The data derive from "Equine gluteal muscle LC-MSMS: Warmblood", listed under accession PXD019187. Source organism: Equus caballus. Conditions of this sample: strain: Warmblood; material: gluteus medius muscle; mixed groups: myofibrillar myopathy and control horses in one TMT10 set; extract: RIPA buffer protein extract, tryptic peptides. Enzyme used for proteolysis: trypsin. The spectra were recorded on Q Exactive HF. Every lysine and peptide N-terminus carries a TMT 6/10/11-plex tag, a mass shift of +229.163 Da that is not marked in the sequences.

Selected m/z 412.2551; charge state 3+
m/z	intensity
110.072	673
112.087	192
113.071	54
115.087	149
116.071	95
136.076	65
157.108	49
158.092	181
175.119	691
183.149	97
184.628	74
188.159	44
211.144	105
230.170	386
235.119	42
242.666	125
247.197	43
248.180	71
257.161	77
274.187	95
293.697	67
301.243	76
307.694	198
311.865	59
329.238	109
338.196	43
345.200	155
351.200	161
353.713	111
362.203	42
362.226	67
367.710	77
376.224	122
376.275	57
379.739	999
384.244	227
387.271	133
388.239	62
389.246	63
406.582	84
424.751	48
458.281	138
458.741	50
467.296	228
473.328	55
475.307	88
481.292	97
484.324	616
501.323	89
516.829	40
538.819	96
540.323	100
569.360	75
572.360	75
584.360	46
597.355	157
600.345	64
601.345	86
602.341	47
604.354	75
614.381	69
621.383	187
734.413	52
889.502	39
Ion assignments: 175.119 y1 +R, 274.187 y2 +V, 387.271 y3 +L, 484.324 y4 +P, 242.666 y4++, 621.383 y5 +H, 389.246 y6++ +R, 329.238 b1 +V, 458.281 b2 +E, 614.381 b3 +R, 307.694 b3++, 376.224 b4++ +H, 424.751 b5++ +P, 481.292 b6++ +L, 157.108 y1-H2O, 158.092 y1-NH3, 257.161 y2-NH3, 467.296 y4-NH3, 604.354 y5-NH3, 889.502 y7-NH3, 597.355 b3-NH3, 734.413 b4-NH3, 367.710 b4-NH3++, 301.243 a1, 406.582 parent-NH3+++, 183.149 PL-CO internal, 211.144 PL internal, 235.119 HP internal, 110.072 imm(H), 112.087 imm(R-NH3), 230.170 cleaved tag
Suggested sequence: VERHPLVR
ID confidence: 99%
Competing matches: none found
Elemental formula: C52[13C]4H96N17[15N]O13; Calculated mass: 1233.7509 Da; Matched intensity: 60%; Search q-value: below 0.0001; Protein match: Kelch like family member 40 (KLHL40, A0A9L0R737); Location: 272-279; Neutral mass: 1233.743 Da